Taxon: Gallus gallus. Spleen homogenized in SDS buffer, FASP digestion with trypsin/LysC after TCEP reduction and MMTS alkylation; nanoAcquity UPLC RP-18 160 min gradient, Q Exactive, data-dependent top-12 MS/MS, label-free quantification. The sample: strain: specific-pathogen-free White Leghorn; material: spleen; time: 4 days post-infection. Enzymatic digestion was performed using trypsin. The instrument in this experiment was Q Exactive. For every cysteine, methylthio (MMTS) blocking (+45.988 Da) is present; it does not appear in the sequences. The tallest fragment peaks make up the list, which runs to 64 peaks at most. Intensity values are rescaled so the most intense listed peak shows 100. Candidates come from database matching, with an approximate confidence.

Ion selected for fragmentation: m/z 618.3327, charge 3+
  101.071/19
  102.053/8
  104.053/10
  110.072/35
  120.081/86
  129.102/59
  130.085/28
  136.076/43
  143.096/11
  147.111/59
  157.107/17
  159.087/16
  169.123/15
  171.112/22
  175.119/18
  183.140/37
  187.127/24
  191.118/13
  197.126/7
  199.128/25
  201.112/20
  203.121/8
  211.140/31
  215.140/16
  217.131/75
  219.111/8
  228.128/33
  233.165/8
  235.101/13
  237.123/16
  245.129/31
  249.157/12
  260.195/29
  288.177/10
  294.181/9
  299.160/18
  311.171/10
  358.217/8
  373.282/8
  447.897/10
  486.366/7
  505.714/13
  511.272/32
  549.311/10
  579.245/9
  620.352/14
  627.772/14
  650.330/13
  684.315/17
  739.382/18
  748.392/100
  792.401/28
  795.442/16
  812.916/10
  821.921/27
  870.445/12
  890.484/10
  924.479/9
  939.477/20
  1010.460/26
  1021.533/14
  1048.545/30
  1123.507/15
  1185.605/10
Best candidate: LPFPVNHGTSSDDLLLK
Estimated confidence: 0.99
Close rivals: n/a
Modified residues: none; Molecular formula: C84H133N21O26; Precursor mass error: +1.7 ppm; Explained intensity: 41%; Observed mass: 1851.976 Da; Residues the ladder does not order: P4-V5, G8-T9, S10-D13
Interpreted peaks: 110.07 = immonium H, 120.08 = immonium F, 129.10 = y1-H2O, 130.09 = y1-NH3, 147.11 = y1, 260.20 = y2, 311.17 = internal PVN, 358.22 = b3, 373.28 = y3, 486.37 = y4, 650.33 = y12(2+), 684.32 = b13(2+), 739.38 = y14-H2O(2+), 748.39 = y14(2+), 812.92 = y15-H2O(2+), 821.92 = y15(2+), 870.45 = y16(2+), 890.48 = y8, 1048.55 = y10, 1185.61 = y11